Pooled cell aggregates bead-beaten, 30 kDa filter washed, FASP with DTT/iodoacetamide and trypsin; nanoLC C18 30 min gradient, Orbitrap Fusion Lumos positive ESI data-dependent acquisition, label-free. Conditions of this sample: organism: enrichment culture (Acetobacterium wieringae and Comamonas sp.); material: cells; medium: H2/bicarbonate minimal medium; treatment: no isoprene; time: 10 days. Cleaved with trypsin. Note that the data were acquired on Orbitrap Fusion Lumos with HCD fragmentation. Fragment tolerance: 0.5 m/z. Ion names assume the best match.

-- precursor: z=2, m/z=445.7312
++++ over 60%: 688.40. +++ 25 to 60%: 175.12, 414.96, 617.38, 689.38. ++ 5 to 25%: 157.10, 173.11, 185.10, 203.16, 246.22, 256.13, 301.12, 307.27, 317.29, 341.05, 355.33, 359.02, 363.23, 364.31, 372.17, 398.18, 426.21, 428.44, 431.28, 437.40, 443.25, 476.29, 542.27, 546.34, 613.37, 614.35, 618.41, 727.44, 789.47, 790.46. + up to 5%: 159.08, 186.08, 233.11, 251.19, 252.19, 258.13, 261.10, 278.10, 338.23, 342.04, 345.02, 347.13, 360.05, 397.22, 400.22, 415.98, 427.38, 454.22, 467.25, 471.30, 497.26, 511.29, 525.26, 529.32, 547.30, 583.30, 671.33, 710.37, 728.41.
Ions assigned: 317.29 -> y3 +AVK, 431.28 -> y4 +N, 546.34 -> y5 +D, 617.38 -> y6 +A, 688.40 -> y7 +A, 789.47 -> y8 +T, 203.16 -> b2 +TT, 529.32 -> y5-NH3, 671.33 -> y7-NH3, 185.10 -> b2-H2O, 256.13 -> b3-H2O, 727.44 -> b8-NH3, 175.12 -> a2, 547.30 -> y5 M+1, 618.41 -> y6 M+1, 689.38 -> y7 M+1, 728.41 -> b8-NH3 M+1, 790.46 -> y8 M+1
Candidate: TTAADNAVK (0.99)
PTMs: none; Monoisotopic mass: 889.4505 Da; Error: -3.0 ppm; Matched intensity: 53%; Backbone bonds with an ion: 6 of 8; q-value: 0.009; Neutral mass: 889.448 Da